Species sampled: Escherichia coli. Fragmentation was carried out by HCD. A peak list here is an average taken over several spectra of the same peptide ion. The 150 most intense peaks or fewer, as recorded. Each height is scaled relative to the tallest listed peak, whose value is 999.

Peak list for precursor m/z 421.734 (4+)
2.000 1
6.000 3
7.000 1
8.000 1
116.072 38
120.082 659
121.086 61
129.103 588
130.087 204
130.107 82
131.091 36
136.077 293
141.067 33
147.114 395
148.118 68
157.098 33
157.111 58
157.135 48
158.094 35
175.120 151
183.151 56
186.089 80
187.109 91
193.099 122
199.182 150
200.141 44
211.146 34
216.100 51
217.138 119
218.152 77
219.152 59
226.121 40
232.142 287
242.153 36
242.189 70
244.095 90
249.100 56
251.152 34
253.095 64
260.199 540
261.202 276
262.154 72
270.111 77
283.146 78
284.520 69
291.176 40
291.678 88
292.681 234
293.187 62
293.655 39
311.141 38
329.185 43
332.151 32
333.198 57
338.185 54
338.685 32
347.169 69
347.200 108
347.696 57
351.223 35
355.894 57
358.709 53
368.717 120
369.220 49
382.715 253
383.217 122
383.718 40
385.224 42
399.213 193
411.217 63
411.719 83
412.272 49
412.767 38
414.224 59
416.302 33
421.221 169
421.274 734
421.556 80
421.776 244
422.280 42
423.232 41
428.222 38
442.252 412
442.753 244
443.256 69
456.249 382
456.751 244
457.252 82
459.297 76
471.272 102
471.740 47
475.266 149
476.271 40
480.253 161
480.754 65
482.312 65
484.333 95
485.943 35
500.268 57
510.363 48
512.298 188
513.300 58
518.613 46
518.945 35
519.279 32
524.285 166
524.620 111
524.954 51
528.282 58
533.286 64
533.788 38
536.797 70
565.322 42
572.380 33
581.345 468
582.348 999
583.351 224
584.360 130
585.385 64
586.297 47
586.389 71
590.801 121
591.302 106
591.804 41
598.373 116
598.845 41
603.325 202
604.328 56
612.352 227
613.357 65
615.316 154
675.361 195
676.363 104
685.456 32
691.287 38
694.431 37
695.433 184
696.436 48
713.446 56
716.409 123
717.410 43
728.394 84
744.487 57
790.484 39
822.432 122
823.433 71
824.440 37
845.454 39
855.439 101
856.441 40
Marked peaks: y(1) (175.120); y(2) (232.142); y(3) (347.169); y(4) (475.266); y(5) (603.325); y(6) (716.409); y(6)++ (358.709); y(7) (845.454); y(8)++ (480.253); y(9)++ (536.797); y(12)+++ (485.943); y(13)+++ (524.285); b(3) (385.224); b(5) (612.352); y(1)-H2O (157.111); y(1)-NH3 (158.094); y(4)-H2O (457.252); y(5)-NH3 (586.297); y(5)-NH3++ (293.655); y(7)-H2O++ (414.224); y(8)-NH3++ (471.740); y(9)-NH3++ (528.282); a(5) (584.360); y(4) iso1 (476.271); y(8)++ iso1 (480.754); y(13)+++ iso1 (524.620); y(13)+++ iso2 (524.954); y(5) iso1 (604.328); b(5) iso1 (613.357); y(6) iso1 (717.410)
Potential peptides: {"IDRNILNELQKDGR": "99%"}
Intensity explained: 16%; Cleavages seen: 12 of 13; Residues whose order the peaks leave open: N4-I5